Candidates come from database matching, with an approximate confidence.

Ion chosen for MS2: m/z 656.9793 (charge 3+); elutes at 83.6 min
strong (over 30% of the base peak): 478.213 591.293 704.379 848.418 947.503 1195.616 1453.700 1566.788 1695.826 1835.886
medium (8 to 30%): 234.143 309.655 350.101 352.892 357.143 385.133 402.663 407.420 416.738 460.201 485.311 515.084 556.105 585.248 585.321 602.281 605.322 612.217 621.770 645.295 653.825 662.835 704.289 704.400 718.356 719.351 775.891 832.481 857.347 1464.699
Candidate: DGTELEETFDKIIDESK (secure, 99%)
PTMs: none | Calculated monoisotopic mass: 1967.9211 Da | Share of listed intensity explained: 73% | Bond coverage: 11 of 16 | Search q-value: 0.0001
Identified fragments:
234.143	y2
478.213	y4
591.293	y5
704.379	y6
832.481	y7
416.738	y7 2+
947.503	y8
1195.616	y10
662.835	y11 2+
1453.700	y12
1566.788	y13
1695.826	y14
848.418	y14 2+
460.201	y4-H2O
653.825	y11-H2O 2+
718.356	y12-H2O 2+
1835.886	y16-H2O
385.133	b4-H2O
857.347	b8-H2O

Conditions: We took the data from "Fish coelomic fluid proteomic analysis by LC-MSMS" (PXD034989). Enzyme: trypsin. Instrument for these spectra: timsTOF Pro.